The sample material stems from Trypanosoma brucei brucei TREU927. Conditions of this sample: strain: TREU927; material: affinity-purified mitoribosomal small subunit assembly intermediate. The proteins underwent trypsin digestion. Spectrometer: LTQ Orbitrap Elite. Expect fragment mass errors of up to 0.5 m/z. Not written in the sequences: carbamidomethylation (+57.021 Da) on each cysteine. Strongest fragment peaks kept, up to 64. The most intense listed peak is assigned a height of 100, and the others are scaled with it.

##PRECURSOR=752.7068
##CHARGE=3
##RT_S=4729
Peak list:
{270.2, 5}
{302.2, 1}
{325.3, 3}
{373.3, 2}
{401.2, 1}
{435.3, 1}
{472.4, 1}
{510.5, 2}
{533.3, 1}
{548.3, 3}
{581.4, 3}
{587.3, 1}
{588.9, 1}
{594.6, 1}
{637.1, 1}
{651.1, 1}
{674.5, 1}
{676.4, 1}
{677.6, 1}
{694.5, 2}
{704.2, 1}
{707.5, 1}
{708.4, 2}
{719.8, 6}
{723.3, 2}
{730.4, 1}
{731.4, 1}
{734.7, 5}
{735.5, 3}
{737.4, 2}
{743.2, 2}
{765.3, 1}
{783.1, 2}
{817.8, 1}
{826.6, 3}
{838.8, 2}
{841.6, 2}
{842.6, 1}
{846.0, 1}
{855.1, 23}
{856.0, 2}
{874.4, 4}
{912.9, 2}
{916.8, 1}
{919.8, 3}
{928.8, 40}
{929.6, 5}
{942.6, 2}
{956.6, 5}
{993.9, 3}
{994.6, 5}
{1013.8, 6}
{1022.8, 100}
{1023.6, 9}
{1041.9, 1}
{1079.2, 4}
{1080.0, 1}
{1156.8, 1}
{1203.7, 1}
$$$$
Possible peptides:
#1 VLGMFGSGTEHAIDFLASFEK 0.99
Modified residues: none; Molecular formula: C103H154N24O31S; Theoretical neutral mass: 2255.0933 Da; Error: +2.4 ppm; Explained intensity: 69%; Bonds covered: 11 of 20; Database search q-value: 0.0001; Protein: Sulfotransferase (Tb07.5F10.860, Q57UM1); Precursor neutral mass: 2255.099 Da
Matched peaks: 270.2 = b3, 510.5 = y4, 548.3 = b5, 581.4 = y5, 719.8 = y20^3+, 783.1 = y14^2+, 826.6 = y15^2+, 841.6 = y7, 842.6 = y7 13C, 855.1 = y16^2+, 928.8 = y17^2+, 956.6 = y8, 993.9 = y18^2+, 1022.8 = y19^2+, 1079.2 = y20^2+